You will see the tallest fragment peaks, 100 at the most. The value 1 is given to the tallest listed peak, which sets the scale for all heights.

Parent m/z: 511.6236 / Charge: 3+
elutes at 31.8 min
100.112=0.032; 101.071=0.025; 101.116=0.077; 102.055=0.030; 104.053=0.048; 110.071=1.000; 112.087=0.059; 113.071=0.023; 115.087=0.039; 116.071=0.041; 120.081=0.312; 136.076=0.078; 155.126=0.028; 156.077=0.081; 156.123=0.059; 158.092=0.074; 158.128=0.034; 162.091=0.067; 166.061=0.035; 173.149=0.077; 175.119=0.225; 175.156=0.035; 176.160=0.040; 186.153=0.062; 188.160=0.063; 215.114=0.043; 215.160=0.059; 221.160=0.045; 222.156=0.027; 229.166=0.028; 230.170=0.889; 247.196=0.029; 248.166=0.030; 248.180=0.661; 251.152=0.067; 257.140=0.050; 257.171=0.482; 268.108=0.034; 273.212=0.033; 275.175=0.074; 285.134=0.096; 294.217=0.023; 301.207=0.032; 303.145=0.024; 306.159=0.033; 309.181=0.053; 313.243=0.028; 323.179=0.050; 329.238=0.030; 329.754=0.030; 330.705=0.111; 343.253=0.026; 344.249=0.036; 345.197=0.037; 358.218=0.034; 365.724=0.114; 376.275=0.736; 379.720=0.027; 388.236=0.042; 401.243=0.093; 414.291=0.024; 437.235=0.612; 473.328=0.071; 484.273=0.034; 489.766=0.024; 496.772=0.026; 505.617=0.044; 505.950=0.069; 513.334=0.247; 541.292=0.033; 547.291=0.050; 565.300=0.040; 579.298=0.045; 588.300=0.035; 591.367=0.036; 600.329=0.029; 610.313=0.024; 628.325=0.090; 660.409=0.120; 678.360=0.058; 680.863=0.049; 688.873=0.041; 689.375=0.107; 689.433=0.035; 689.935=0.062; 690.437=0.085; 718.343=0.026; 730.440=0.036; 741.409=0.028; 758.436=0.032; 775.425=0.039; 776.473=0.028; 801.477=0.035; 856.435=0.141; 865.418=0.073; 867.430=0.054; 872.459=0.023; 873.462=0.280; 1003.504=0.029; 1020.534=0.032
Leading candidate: (tmt)-RDGSLDFHK(tmt) (confidence 99%)
Modifications: a TMT 6/10/11-plex tag on the N-terminus and a TMT 6/10/11-plex tag on K9
Calculated mass: 1531.8513 Da
Precursor error: -1.5 ppm
Cleavages seen: 6 of 8
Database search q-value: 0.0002
From protein: Fibrinogen gamma chain (FGG, I3JVB3)
Residues: 218-226
Organism: Oreochromis niloticus
Stretches of unproven order: R1-D2, G3-S4
Fragment annotation: 110.071 imm H, 112.087 imm R-NH3, 120.081 imm F, 230.170 cleaved tag, 251.152 b2++, 257.140 int. FH-CO, 257.171 y2++, 285.134 int. FH, 323.179 b4++, 330.705 y3++, 376.275 y1, 379.720 b5++, 437.235 b6++, 484.273 b2-NH3, 505.617 precursor-H2O+++, 505.950 precursor-NH3+++, 513.334 y2, 541.292 b3-NH3, 565.300 y8-H2O++, 579.298 b8++, 628.325 b4-NH3, 730.440 a5, 741.409 b5-NH3, 758.436 b5, 775.425 y4, 856.435 b6-NH3, 873.462 b6, 1003.504 b7-NH3, 1020.534 b7

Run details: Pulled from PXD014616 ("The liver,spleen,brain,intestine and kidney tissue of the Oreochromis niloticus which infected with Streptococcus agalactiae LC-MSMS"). The sample originates from Oreochromis niloticus niloticus. Sample details: fraction: 10. Enzyme: trypsin. Run on Q Exactive, fragmented with HCD.